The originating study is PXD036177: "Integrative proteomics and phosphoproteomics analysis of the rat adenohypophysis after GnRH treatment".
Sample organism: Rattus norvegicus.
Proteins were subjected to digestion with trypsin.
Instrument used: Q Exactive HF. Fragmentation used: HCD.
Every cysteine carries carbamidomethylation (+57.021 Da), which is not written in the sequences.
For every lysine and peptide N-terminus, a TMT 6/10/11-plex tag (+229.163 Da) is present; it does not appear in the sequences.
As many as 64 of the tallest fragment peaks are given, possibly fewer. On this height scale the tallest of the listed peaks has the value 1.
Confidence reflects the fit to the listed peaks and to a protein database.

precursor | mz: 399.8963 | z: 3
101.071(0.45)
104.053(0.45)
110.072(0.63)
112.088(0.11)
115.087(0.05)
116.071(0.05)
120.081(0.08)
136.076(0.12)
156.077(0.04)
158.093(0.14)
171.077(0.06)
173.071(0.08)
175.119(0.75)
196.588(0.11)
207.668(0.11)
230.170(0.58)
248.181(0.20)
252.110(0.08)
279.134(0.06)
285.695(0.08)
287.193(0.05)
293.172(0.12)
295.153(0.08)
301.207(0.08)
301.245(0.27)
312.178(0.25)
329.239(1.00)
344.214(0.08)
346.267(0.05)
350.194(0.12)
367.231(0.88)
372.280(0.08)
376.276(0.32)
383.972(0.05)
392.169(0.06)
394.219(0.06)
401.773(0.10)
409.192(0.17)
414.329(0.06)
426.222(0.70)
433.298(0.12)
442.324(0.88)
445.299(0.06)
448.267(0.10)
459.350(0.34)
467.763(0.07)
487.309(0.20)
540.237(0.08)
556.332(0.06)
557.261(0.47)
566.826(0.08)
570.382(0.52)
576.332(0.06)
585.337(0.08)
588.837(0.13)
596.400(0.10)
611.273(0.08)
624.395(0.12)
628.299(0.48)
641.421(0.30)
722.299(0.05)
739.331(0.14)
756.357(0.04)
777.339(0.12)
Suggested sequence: VIQAMNHR
Chance of being right: 99%
Theoretical neutral mass: 1196.6651 Da
Precursor error: +1.6 ppm
Explained intensity: 66%
Backbone bonds with an ion: 7 of 7
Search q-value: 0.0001
Protein: DnaJ heat shock protein family (Hsp40) member C13 (Dnajc13, A0A8I6AFJ7)
Protein positions: 2062-2069
Observed mass: 1196.667 Da
Identified fragments:
- b1, 329.24
- b2, 442.32
- y1, 175.12
- y3, 426.22
- H immonium, 110.07
- whole tag, 230.17
- b3, 570.38
- y5, 628.30
- y4, 557.26
- Q immonium, 101.07
- M immonium, 104.05
- b4, 641.42
- a1, 301.25
- y2, 312.18
- y3-NH3, 409.19
- y6-NH3, 739.33
- y1-NH3, 158.09
- b4-NH3, 624.40
- R-NH3 immonium, 112.09
- y5-NH3, 611.27
- y4-NH3, 540.24
- internal NH, 252.11
- y2-NH3, 295.15
- precursor-NH3^3+, 394.22
- y4^2+, 279.13
- a2, 414.33
- y6, 756.36